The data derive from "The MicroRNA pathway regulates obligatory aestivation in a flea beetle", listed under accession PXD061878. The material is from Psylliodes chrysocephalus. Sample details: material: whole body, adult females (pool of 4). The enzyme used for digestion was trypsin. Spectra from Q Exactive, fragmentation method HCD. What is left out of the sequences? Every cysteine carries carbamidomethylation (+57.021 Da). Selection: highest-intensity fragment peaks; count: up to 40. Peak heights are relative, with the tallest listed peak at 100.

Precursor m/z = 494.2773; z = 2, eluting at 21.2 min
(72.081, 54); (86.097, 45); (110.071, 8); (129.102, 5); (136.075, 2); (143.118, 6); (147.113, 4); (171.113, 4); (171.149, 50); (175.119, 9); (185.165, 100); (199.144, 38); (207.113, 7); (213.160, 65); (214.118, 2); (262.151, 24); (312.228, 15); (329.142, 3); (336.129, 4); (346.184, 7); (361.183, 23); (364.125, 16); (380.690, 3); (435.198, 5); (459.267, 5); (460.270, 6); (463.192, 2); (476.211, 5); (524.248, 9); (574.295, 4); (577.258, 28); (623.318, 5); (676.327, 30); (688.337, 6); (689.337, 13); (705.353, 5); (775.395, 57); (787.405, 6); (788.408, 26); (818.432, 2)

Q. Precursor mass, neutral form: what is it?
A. Multiplying (m/z − 1.00728) by 2 gives a neutral mass of 986.540 Da.

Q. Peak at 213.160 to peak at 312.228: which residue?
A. The match is valine (V): gap 99.068, residue mass 99.068.

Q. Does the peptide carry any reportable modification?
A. None.

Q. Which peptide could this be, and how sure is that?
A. VIVVTDGER
Probability: 0.99
Not ruled out: none in contention

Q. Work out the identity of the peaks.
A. 72.081 (V immonium), 86.097 (L/I immonium), 171.149 (internal VV-28), 175.119 (y1), 185.165 (a2), 199.144 (internal VV), 213.160 (b2), 312.228 (b3), 361.183 (y3), 476.211 (y4), 577.258 (y5), 676.327 (y6), 775.395 (y7)